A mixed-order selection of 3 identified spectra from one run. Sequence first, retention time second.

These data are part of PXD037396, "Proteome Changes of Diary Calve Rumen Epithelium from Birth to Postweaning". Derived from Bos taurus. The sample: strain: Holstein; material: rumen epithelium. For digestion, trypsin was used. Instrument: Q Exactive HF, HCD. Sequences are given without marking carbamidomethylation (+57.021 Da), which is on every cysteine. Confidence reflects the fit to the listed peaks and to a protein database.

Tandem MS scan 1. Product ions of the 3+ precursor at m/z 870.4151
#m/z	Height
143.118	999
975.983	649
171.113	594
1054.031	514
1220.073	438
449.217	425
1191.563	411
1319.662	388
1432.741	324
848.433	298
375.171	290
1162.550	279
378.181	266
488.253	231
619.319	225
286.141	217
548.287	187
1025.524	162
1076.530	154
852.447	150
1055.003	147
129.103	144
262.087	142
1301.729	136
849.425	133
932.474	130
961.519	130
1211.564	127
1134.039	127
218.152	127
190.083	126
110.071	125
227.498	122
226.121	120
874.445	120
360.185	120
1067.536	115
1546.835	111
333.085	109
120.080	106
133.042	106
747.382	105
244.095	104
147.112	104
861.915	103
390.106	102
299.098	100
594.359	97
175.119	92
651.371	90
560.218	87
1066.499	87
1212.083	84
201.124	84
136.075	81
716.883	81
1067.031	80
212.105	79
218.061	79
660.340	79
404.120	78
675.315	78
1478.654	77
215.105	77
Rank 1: AVN(deam)GCGVSCSALLKDDITQAVACAK, 0.99
Annotation:
mz,ion
143.118,a2
975.983,y18^2+
171.113,b2
1054.031,y20^2+
1220.073,y23^2+
449.217,y4
1191.563,y11
1319.662,y12
1432.741,y13
848.433,y8
1162.550,y22^2+
378.181,y3
619.319,y6
286.141,b3
548.287,y5
1025.524,y19^2+
1076.530,y10
852.447,y16^2+
129.103,y1-H2O
932.474,y17^2+
961.519,y9
1211.564,y23-NH3^2+
1134.039,y21^2+
218.152,y2
333.085,internal-N(deam)GC
133.042,imm. C(cam)
747.382,y7
147.112,y1
390.106,internal-N(deam)GCG
560.218,b6
201.124,y2-NH3
716.883,y13^2+
218.061,internal-GC
660.340,y12^2+
215.105,internal-VN(deam)
Elution time: 48.0 minutes

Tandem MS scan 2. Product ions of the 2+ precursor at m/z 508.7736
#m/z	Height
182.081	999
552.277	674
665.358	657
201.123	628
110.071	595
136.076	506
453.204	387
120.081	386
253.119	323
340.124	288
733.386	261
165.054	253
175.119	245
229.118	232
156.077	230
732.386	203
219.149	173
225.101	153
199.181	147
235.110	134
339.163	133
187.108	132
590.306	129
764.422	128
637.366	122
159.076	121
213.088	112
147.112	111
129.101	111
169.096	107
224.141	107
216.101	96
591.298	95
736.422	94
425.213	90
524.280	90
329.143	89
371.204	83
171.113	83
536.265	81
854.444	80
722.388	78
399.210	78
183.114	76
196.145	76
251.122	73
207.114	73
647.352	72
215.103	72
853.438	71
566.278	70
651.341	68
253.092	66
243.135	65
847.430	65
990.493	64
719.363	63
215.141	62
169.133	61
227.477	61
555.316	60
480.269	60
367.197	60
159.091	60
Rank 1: SHDIVLVAY, 0.99
Annotation:
mz,ion
182.081,y1
552.277,b5
665.358,b6
201.123,internal-DI-CO
110.071,imm. H
136.076,imm. Y
453.204,b4
253.119,y2
340.124,b3
229.118,internal-DI
225.101,b2
764.422,b7
637.366,a6
425.213,a4
524.280,a5
171.113,internal-VA
647.352,b6-H2O
253.092,internal-HD
Elution time: 38.7 minutes

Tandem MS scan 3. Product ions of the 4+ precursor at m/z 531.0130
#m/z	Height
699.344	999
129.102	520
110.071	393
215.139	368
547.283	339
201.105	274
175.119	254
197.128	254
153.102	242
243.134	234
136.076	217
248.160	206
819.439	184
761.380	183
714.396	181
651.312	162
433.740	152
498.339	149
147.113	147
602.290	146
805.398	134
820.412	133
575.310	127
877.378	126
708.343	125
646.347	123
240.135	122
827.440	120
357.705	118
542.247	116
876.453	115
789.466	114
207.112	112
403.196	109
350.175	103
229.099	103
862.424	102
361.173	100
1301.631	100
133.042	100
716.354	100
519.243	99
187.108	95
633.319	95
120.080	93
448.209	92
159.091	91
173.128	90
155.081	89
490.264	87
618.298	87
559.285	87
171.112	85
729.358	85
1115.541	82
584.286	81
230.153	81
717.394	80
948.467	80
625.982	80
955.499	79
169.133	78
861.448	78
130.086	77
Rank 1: PMQGVAHVSVCQKPYTYR, 0.99
Annotation:
mz,ion
699.344,y5
110.071,imm. H
201.105,a2
175.119,y1
136.076,imm. Y
651.312,y10^2+
602.290,y4
820.412,b8
827.440,y6
350.175,y5^2+
229.099,b2
361.173,b7^2+
1301.631,y10
133.042,imm. C(cam)
490.264,internal-KPYT
584.286,b6
955.499,y7
Elution time: 23.2 minutes